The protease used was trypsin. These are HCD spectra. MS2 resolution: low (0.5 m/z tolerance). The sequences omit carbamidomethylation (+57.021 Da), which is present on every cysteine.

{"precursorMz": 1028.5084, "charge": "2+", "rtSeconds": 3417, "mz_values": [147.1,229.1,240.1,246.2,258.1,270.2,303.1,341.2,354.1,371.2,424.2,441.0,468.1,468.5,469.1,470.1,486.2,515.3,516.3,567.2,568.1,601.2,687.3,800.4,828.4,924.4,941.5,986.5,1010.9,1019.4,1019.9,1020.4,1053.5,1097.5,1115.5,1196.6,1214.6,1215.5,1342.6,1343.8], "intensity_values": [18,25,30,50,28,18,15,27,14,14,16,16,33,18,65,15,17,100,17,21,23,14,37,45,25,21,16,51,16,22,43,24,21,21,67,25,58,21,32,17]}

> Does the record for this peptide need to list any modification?
None.

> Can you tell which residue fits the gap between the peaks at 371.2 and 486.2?
Gap: 115.0 | Match: aspartate (D) | Residue mass: 115.0

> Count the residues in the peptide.
Its length is 19 residues.

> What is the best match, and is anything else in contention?
QELDVEKVEGELGDGPDVK (confidence 99%)

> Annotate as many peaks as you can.
- y1, 147.1
- y2-NH3, 229.1
- b2-H2O, 240.1
- y2, 246.2
- b2, 258.1
- b3-NH3, 354.1
- b3, 371.2
- b4-NH3, 469.1
- b4-NH3 isotope, 470.1
- b4, 486.2
- y5, 515.3
- y5 isotope, 516.3
- b5-H2O, 567.2
- b5-NH3, 568.1
- y7, 687.3
- y8, 800.4
- b8-NH3, 924.4
- b8, 941.5
- y10, 986.5
- p-H2O++, 1019.4
- b9-NH3, 1053.5
- y11-H2O, 1097.5
- y11, 1115.5
- y12-H2O, 1196.6
- y12, 1214.6
- y12 isotope, 1215.5
- y13, 1342.6
- y13 isotope, 1343.8

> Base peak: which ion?
m/z 515.3, ion y5, the last 5 residues (GPDVK), charge 1+.

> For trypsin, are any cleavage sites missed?
The chain stayed uncut after K7, which makes 1.

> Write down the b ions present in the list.
b2, b3, b4 and b8.